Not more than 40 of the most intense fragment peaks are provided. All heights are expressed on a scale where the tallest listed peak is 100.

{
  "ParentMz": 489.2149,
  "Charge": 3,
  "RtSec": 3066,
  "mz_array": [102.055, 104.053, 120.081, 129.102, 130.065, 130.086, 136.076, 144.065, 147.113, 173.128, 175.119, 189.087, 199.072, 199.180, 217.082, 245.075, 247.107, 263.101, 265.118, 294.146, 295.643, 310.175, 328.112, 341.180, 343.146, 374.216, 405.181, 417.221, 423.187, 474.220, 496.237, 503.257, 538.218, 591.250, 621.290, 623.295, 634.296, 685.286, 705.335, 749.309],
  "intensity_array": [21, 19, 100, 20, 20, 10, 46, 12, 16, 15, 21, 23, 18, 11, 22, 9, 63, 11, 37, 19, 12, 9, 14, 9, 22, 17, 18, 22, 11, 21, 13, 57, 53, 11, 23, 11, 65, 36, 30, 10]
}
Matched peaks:
m/z 175.119: y1
m/z 374.216: y3
m/z 503.257: y4
m/z 634.296: y5
m/z 705.335: y6
m/z 217.082: b2
m/z 199.072: b2-H2O
m/z 328.112: b3-H2O
m/z 189.087: a2
m/z 102.055: Imm-E
m/z 104.053: Imm-M
Top hit: DTEAQDTAMEQAR (prob. 99%)
Mods: none
Elemental formula: C56H92N18O26S
Theoretical neutral mass: 1464.6151 Da
Error: +5.3 ppm
Explained intensity: 31%
Source protein: HAUS augmin-like complex subunit 5 (HAUS5, O94927)
Location: 104-116
Organism: Homo sapiens
Measured neutral mass: 1464.623 Da

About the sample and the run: Sample species: Homo sapiens. Sample details: material: colorectal tissue, microdissected cells (FFPE); clinical group: adenoma. The proteins underwent trypsin digestion. Fragmented by HCD.